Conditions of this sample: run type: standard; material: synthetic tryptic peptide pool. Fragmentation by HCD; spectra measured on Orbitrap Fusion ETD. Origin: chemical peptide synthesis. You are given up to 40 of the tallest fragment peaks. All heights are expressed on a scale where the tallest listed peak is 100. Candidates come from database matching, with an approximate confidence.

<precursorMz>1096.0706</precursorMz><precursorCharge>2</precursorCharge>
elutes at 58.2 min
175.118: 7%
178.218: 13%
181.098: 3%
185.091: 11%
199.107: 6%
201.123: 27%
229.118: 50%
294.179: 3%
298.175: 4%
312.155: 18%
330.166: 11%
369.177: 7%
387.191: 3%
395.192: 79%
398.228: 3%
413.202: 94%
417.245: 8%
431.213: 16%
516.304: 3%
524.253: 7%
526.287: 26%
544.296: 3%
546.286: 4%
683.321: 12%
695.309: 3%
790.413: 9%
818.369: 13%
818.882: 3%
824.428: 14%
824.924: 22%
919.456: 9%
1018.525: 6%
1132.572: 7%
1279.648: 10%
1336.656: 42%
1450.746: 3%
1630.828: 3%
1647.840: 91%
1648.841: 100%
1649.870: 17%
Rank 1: DITTIPTIGFNVEMIELER (99%)
Modifications: none
Share of listed intensity explained: 77%
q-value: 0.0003
Measured neutral mass: 2190.127 Da
Residues whose order the peaks leave open: D1-I2, P6-I8, G9-F10, M14-I15, L17-E18
Fragment matches:
175.118: 7% [y1+]
178.218: 13% [?]
181.098: 3% [int. PT-H2O]
185.091: 11% [?]
199.107: 6% [int. PT]
201.123: 27% [a2+]
229.118: 50% [b2+]
294.179: 3% [?]
298.175: 4% [?]
312.155: 18% [b3-H2O+]
330.166: 11% [b3+]
369.177: 7% [?]
387.191: 3% [?]
395.192: 79% [?]
398.228: 3% [?]
413.202: 94% [b4-H2O+]
417.245: 8% [y3+]
431.213: 16% [b4+]
516.304: 3% [a5+]
524.253: 7% [?]
526.287: 26% [b5-H2O+]
544.296: 3% [b5+]
546.286: 4% [y4+]
683.321: 12% [?]
695.309: 3% [?]
790.413: 9% [y6+]
818.369: 13% [?]
818.882: 3% [?]
824.428: 14% [y14++]
824.924: 22% [y14++ M+1]
919.456: 9% [y7+]
1018.525: 6% [y8+]
1132.572: 7% [y9+]
1279.648: 10% [?]
1336.656: 42% [y11+]
1450.746: 3% [?]
1630.828: 3% [y14-NH3+]
1647.840: 91% [y14+]
1648.841: 100% [y14+ M+1]
1649.870: 17% [y14+ M+2]